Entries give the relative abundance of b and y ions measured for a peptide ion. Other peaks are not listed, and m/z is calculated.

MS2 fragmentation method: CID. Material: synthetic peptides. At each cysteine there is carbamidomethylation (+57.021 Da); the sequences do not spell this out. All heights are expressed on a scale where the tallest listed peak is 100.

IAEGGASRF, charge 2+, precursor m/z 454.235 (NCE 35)
	166.086:7 (y1)
	185.128:49 (b2)
	240.632:1 (y4^2)
	269.143:6 (y5^2)
	297.653:1 (y6^2)
	314.171:21 (b3)
	322.187:6 (y2)
	362.175:21 (y7^2)
	371.193:21 (b4)
	371.696:21 (b8^2)
	397.693:7 (y8^2)
	409.219:26 (y3)
	428.214:3 (b5)
	480.257:10 (y4)
	499.251:7 (b6)
	537.278:24 (y5)
	586.283:1 (b7)
	594.299:71 (y6)
	723.342:100 (y7)
	742.384:9 (b8)
	794.379:17 (y8)

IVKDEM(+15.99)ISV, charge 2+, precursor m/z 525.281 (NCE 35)
	205.118:34 (y2)
	213.160:27 (b2)
	293.166:1 (b5^2)
	318.202:7 (y3)
	341.255:4 (b3)
	366.683:2 (b6^2)
	419.205:1 (y7^2)
	423.225:13 (b7^2)
	456.282:4 (b4)
	465.238:7 (y4)
	466.742:100 (b8^2)
	468.739:1 (y8^2)
	585.324:7 (b5)
	594.280:1 (y5)
	709.307:9 (y6)
	732.360:22 (b6)
	837.402:95 (y7)
	845.444:73 (b7)
	932.476:19 (b8)
	936.471:5 (y8)

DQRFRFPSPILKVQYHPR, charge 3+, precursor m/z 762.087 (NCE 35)
	244.093:1 (b2)
	272.172:3 (y2)
	274.135:1 (b4^2)
	350.680:1 (y5^2)
	352.185:2 (b5^2)
	400.194:4 (b3)
	400.214:4 (y6^2)
	409.231:6 (y3)
	464.262:4 (y7^2)
	474.246:2 (b7^2)
	520.804:3 (y8^2)
	547.262:3 (b4)
	566.288:2 (b9^2)
	572.294:4 (y4)
	577.346:1 (y9^2)
	669.388:5 (y11^2)
	679.372:5 (b11^2)
	700.353:16 (y5)
	703.363:6 (b5)
	717.914:100 (y12^2)
	743.420:30 (b12^2)
	791.449:5 (y13^2)
	792.954:4 (b13^2)
	799.421:17 (y6)
	850.432:10 (b6)
	869.499:5 (y14^2)
	927.516:13 (y7)
	938.515:4 (b15^2)
	943.033:13 (y15^2)
	947.485:5 (b7)
	1007.044:17 (b16^2)
	1021.084:14 (y16^2)
	1034.517:4 (b8)
	1040.600:6 (y8)
	1055.571:12 (b17^2)
	1085.113:1 (y17^2)
	1131.569:1 (b9)
	1153.684:1 (y9)
	1244.653:1 (b10)
	1250.737:3 (y10)
	1337.769:1 (y11)
	1357.738:1 (b11)
	1434.822:1 (y12)
	1581.890:1 (y13)

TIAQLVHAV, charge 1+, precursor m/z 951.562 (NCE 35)
	286.176:1 (b3)
	326.182:11 (y3)
	414.235:1 (b4)
	425.251:6 (y4)
	527.319:5 (b5)
	538.335:4 (y5)
	626.387:9 (b6)
	666.393:2 (y6)
	737.430:8 (y7)
	763.446:43 (b7)
	834.483:100 (b8)
	850.515:1 (y8)

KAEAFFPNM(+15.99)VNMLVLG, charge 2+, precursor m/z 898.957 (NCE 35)
	288.192:1 (y3)
	329.182:1 (b3)
	400.219:4 (b4)
	401.276:2 (y4)
	453.229:1 (b8^2)
	532.316:1 (y5)
	547.287:48 (b5)
	576.281:1 (b10^2)
	633.303:1 (b11^2)
	646.359:7 (y6)
	694.356:64 (b6)
	698.823:5 (b12^2)
	745.428:1 (y7)
	755.365:23 (b13^2)
	791.409:16 (b7)
	804.899:100 (b14^2)
	861.441:98 (b15^2)
	905.452:1 (b8)
	1006.506:1 (y9)
	1052.487:2 (b9)
	1103.559:27 (y10)
	1151.555:6 (b10)
	1250.627:10 (y11)
	1265.598:4 (b11)
	1396.639:3 (b12)
	1397.696:3 (y12)
	1468.733:1 (y13)
	1509.723:7 (b13)
	1597.775:1 (y14)
	1608.791:1 (b14)

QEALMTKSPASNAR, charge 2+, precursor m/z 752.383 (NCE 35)
	246.156:3 (y2)
	258.108:5 (b2)
	329.146:8 (b3)
	351.680:1 (y7^2)
	360.199:3 (y3)
	415.728:5 (y8^2)
	442.230:10 (b4)
	445.226:2 (b8^2)
	447.231:5 (y4)
	466.251:2 (y9^2)
	518.268:5 (y5)
	529.271:5 (b10^2)
	531.772:2 (y10^2)
	573.270:14 (b5)
	588.314:16 (y11^2)
	615.321:54 (y6)
	623.832:37 (y12^2)
	665.327:9 (b13^2)
	674.318:14 (b6)
	688.354:43 (y13^2)
	702.353:100 (y7)
	802.413:11 (b7)
	830.448:29 (y8)
	889.445:9 (b8)
	931.496:57 (y9)
	986.498:3 (b9)
	1057.535:2 (b10)
	1062.536:24 (y10)
	1144.567:5 (b11)
	1175.620:8 (y11)
	1246.657:6 (y12)
	1258.610:3 (b12)
	1329.647:11 (b13)
	1375.700:3 (y13)

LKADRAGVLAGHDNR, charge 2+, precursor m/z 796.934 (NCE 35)
	242.186:1 (b2)
	289.162:48 (y2)
	313.223:1 (b3)
	391.699:1 (y7^2)
	404.189:3 (y3)
	406.243:1 (b8^2)
	428.250:2 (b4)
	441.233:1 (y8^2)
	469.744:1 (y9^2)
	505.262:1 (y10^2)
	526.814:1 (b11^2)
	541.248:2 (y4)
	583.313:100 (y11^2)
	584.352:17 (b5)
	595.344:3 (b12^2)
	598.269:6 (y5)
	640.826:4 (y12^2)
	652.857:4 (b13^2)
	655.389:3 (b6)
	669.306:6 (y6)
	676.345:6 (y13^2)
	709.879:5 (b14^2)
	712.410:1 (b7)
	740.392:3 (y14^2)
	782.390:6 (y7)
	811.478:4 (b8)
	881.459:2 (y8)
	924.562:4 (b9)
	938.480:7 (y9)
	995.600:5 (b10)
	1009.517:14 (y10)
	1052.621:4 (b11)
	1165.619:1 (y11)
	1189.680:7 (b12)
	1280.645:1 (y12)
	1304.707:88 (b13)
	1418.750:5 (b14)

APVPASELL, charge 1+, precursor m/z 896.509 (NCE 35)
	268.166:1 (b3)
	365.218:2 (b4)
	374.229:1 (y3)
	436.255:3 (b5)
	461.261:1 (y4)
	523.287:2 (b6)
	532.298:1 (y5)
	629.350:100 (y6)
	652.330:16 (b7)
	728.419:5 (y7)
	765.414:33 (b8)
	825.472:1 (y8)

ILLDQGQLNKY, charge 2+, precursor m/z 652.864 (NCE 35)
	182.081:1 (y1)
	227.175:42 (b2)
	310.176:27 (y2)
	333.184:1 (y5^2)
	340.259:20 (b3)
	424.219:38 (y3)
	425.725:6 (y7^2)
	455.286:34 (b4)
	483.238:1 (y8^2)
	537.303:38 (y4)
	539.780:77 (y9^2)
	562.327:17 (b10^2)
	583.345:26 (b5)
	596.322:18 (y10^2)
	640.366:6 (b6)
	665.362:7 (y5)
	722.383:43 (y6)
	768.425:41 (b7)
	850.442:41 (y7)
	881.509:47 (b8)
	965.469:67 (y8)
	995.552:50 (b9)
	1078.553:100 (y9)
	1123.647:7 (b10)
	1191.637:6 (y10)